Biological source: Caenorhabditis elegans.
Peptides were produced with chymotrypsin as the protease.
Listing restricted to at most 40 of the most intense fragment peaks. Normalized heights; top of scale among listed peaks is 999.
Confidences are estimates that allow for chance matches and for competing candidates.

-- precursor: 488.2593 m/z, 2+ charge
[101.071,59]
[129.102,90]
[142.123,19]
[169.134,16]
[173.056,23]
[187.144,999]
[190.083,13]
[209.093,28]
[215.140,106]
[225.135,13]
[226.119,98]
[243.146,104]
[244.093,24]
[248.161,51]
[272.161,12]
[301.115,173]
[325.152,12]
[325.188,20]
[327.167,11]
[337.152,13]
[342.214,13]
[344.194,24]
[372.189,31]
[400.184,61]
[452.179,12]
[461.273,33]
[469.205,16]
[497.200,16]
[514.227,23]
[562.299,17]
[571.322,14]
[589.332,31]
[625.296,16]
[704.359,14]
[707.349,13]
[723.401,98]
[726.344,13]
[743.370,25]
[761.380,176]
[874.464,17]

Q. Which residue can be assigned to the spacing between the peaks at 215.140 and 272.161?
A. They sit 57.021 apart, and that matches glycine (G) (residue mass 57.021).

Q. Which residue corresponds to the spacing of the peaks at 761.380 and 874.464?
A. Measured gap 113.084 versus residue mass 113.084: a match to leucine or isoleucine (L/I).

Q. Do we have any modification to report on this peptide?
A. Negative.

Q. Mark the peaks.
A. Q immonium at 101.071, internal GD at 173.056, a2 at 187.144, b2 at 215.140, internal NK at 243.146, internal DQ at 244.093, y2 at 248.161, b3 at 272.161, internal GDQ at 301.115, internal VNK at 342.214, y3-H2O at 344.194, y7-H2O^2 at 372.189, internal GDQV at 400.184, y4 at 461.273, y5-H2O at 571.322, y5 at 589.332, y6 at 704.359, y7-H2O at 743.370, y7 at 761.380, y8 at 874.464

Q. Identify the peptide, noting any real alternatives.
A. TLGDQVNKT 0.99

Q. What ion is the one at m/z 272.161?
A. The identity of the m/z 272.161 peak is b3: the first 3 residues (TLG), charge 1+.

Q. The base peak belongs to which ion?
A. The identity of the m/z 187.144 peak is a2: the first 2 residues (TL), charge 1+, minus CO.